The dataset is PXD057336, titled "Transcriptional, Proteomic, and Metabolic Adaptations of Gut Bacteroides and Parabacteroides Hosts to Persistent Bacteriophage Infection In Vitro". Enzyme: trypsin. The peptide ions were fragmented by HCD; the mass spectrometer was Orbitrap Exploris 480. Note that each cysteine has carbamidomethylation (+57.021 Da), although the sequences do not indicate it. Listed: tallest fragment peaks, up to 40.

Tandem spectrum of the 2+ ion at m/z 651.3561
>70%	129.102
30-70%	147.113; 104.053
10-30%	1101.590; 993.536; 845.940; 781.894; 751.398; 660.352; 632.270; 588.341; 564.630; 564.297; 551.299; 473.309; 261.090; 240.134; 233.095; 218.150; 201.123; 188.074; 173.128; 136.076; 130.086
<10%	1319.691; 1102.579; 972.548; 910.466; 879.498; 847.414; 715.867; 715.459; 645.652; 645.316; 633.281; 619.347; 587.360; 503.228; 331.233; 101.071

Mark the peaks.
- immonium Q, 101.07
- a2, 173.13
- b2, 201.12
- y9^2, 551.30
- b10^2, 564.30
- y8, 972.55
- y9, 1101.59

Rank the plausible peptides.
  TVEEQKAVLER 99%
Looks chimeric with: MEKNEPTQNKYDAALAK, charge 3, m/z 650.99; its peaks: y1 147.11, y2 218.15, b2 261.09, y3 331.23, y5 473.31, b4 503.23, b5 632.27, y7 751.40, y8 879.50, y9 993.54, y12 1319.69